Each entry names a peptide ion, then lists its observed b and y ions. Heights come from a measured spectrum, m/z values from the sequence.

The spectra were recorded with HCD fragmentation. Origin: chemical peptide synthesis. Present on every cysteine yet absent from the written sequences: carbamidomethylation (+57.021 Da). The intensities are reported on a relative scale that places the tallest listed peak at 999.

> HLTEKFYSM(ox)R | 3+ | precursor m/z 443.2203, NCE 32
175.119: 230 "y1" / 251.150: 999 "b2" / 286.628: 23 "y4^2" / 305.171: 23 "b5^2" / 322.154: 34 "y2" / 352.198: 184 "b3" /
360.163: 23 "y5^2" / 378.706: 218 "b6^2" / 409.186: 459 "y3" / 424.210: 80 "y6^2" / 460.237: 34 "b7^2" / 481.241: 287 "b4" /
488.731: 23 "y7^2" / 539.255: 80 "y8^2" / 572.250: 505 "y4" / 595.797: 57 "y9^2" / 609.336: 161 "b5" / 719.318: 218 "y5" /
756.404: 23 "b6" / 847.413: 34 "y6"

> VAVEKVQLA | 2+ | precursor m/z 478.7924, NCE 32
171.113: 999 "b2" / 203.139: 170 "y2" / 270.181: 70 "b3" / 331.198: 80 "y3" / 377.727: 30 "b7^2" / 393.740: 70 "y7^2" /
399.224: 60 "b4" / 429.258: 10 "y8^2" / 430.266: 30 "y4" / 527.319: 170 "b5" / 558.361: 200 "y5" / 626.387: 60 "b6" /
687.404: 310 "y6" / 754.446: 120 "b7" / 786.472: 350 "y7" / 857.509: 190 "y8" / 867.530: 10 "b8"

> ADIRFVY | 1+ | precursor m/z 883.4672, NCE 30
456.257: 50 "b4" / 584.319: 10 "y4" / 603.325: 20 "b5" / 697.403: 999 "y5" / 702.393: 30 "b6"

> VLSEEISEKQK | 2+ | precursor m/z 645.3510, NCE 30
147.113: 60 "y1" / 213.160: 340 "b2" / 275.171: 60 "y2" / 300.192: 60 "b3" / 403.266: 80 "y3" / 429.234: 20 "b4" /
431.237: 20 "y7^2" / 495.759: 40 "y8^2" / 532.309: 40 "y4" / 539.275: 619 "y9^2" / 558.277: 60 "b5" / 595.817: 320 "y10^2" /
619.341: 280 "y5" / 671.361: 20 "b6" / 732.425: 200 "y6" / 861.468: 220 "y7" / 990.510: 140 "y8" / 1077.542: 999 "y9" /
1143.589: 40 "b10" / 1190.626: 60 "y10"

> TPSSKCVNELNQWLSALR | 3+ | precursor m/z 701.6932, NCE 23
175.119: 170 "y1" / 199.108: 110 "b2" / 286.140: 10 "b3" / 288.203: 120 "y2" / 359.240: 180 "y3" / 373.172: 10 "b4" /
373.221: 60 "y6^2" / 437.251: 110 "y7^2" / 446.272: 809 "y4" / 494.272: 190 "y8^2" / 501.267: 40 "b5" / 502.229: 370 "b9^2" /
550.814: 60 "y9^2" / 558.771: 629 "b10^2" / 559.356: 959 "y5" / 615.336: 40 "y10^2" / 615.793: 330 "b11^2" / 679.822: 919 "b12^2" /
745.436: 999 "y6" / 760.366: 80 "b7" / 772.862: 430 "b13^2" / 801.906: 20 "y13^2" / 829.404: 240 "b14^2" / 865.954: 20 "y14^2" /
872.920: 50 "b15^2" / 873.494: 420 "y7" / 908.438: 30 "b16^2" / 909.470: 60 "y15^2" / 952.986: 200 "y16^2" / 964.980: 40 "b17^2" /
987.537: 619 "y8" / 1001.512: 10 "y17^2" / 1003.451: 160 "b9" / 1100.621: 80 "y9" / 1116.535: 170 "b10" / 1229.664: 30 "y10" /
1230.578: 80 "b11" / 1358.637: 30 "b12"

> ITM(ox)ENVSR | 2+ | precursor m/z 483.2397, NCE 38
175.119: 190 "y1" / 215.139: 120 "b2" / 262.151: 230 "y2" / 361.219: 180 "y3" / 376.174: 60 "y6^2" / 475.262: 509 "y4" /
604.305: 999 "y5" / 751.340: 280 "y6" / 852.388: 170 "y7"

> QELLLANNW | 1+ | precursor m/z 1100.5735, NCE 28
205.097: 10 "y1" / 258.108: 300 "b2" / 319.140: 170 "y2" / 371.193: 819 "b3" / 433.183: 160 "y3" / 484.277: 999 "b4" /
504.220: 140 "y4" / 597.361: 460 "b5" / 617.304: 270 "y5" / 668.398: 400 "b6" / 730.388: 160 "y6" / 782.441: 160 "b7" /
843.472: 70 "y7" / 896.484: 170 "b8"

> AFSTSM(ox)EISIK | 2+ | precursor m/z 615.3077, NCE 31
147.113: 210 "y1" / 219.113: 689 "b2" / 260.197: 70 "y2" / 306.145: 120 "b3" / 347.229: 370 "y3" / 368.699: 10 "y6^2" /
412.215: 100 "y7^2" / 460.313: 120 "y4" / 462.739: 70 "y8^2" / 506.255: 50 "y9^2" / 579.789: 50 "y10^2" / 589.356: 130 "y5" /
736.391: 160 "y6" / 770.303: 20 "b7" / 823.423: 480 "y7" / 924.471: 320 "y8" / 1011.503: 999 "y9" / 1158.571: 20 "y10"

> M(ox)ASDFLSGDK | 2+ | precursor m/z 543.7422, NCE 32
147.113: 160 "y1" / 219.080: 569 "b2" / 262.140: 80 "y2" / 306.112: 50 "b3" / 319.161: 270 "y3" / 333.676: 20 "y6^2" /
406.193: 739 "y4" / 421.139: 50 "b4" / 519.277: 360 "y5" / 568.207: 30 "b5" / 666.346: 340 "y6" / 781.373: 350 "y7" /
868.405: 999 "y8" / 939.442: 330 "y9"

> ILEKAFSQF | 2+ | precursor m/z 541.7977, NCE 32
166.086: 999 "y1" / 227.175: 509 "b2" / 294.145: 90 "y2" / 356.218: 90 "b3" / 555.350: 130 "b5" / 702.419: 160 "b6" /
727.377: 210 "y6" / 789.451: 210 "b7" / 856.420: 649 "y7" / 917.509: 70 "b8" / 969.504: 360 "y8"

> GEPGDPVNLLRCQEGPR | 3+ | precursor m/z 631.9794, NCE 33
187.071: 60 "b2" / 329.193: 60 "y3" / 508.259: 10 "y8^2" / 564.801: 20 "y9^2" / 621.822: 70 "y10^2" / 671.356: 40 "y11^2" /
719.883: 999 "y12^2" / 746.325: 20 "y6" / 777.396: 120 "y13^2" / 805.907: 350 "y14^2" / 854.433: 270 "y15^2"